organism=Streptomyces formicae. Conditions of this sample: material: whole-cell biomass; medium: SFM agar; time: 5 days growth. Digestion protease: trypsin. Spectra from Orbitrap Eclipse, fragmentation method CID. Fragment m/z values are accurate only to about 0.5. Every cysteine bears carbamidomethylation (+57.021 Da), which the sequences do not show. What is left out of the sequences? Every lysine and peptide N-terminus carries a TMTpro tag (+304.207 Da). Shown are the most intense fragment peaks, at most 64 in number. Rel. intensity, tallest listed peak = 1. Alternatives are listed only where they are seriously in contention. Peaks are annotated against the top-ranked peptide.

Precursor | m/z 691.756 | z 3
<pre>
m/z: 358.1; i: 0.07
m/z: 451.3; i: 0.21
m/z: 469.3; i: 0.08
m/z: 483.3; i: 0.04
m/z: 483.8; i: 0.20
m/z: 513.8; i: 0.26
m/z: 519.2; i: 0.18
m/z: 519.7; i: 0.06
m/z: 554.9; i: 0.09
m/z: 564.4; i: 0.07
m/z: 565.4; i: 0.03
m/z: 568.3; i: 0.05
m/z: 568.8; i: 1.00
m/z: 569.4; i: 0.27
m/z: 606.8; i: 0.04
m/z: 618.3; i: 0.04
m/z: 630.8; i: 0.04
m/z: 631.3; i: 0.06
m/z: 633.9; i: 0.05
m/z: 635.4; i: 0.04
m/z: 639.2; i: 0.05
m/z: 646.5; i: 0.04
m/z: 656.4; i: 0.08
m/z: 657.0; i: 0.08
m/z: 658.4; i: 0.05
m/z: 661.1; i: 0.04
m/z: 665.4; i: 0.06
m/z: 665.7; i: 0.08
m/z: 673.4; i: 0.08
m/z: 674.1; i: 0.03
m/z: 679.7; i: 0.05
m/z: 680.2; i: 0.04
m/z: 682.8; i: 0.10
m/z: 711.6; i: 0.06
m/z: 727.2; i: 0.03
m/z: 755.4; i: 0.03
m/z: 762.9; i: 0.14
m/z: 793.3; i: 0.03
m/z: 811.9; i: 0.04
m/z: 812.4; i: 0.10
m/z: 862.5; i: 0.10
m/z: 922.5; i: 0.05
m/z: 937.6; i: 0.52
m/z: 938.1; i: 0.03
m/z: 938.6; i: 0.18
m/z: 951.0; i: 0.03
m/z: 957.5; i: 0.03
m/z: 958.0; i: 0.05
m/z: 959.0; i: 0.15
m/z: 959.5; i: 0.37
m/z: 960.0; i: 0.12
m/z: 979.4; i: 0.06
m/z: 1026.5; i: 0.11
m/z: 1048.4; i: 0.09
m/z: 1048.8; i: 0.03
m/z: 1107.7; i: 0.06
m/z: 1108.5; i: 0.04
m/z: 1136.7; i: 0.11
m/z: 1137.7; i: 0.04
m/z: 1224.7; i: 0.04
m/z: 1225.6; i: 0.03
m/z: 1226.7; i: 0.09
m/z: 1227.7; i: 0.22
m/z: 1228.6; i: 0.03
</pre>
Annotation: b5++ 568.8; y5 937.6; y1 451.3; b3++ 483.8; y6++ or b4++ 519.2; b5 1136.7; b9++ 812.4; y5++ 469.3; y2 564.4; y7 1107.7; y3 711.6; b5 isotope 1137.7; y7 isotope 1108.5; y2 isotope 565.4; b8++ 755.4
Candidates:
#1 KNDAVPEFLK (secure)
Chemical formula: C77[13C]21H160N16[15N]6O25 | Calculated mass: 2072.2452 Da | Protein match: Putative esterase (KY5_5204c, A0A291QF42) | Protein's organism: Streptomyces formicae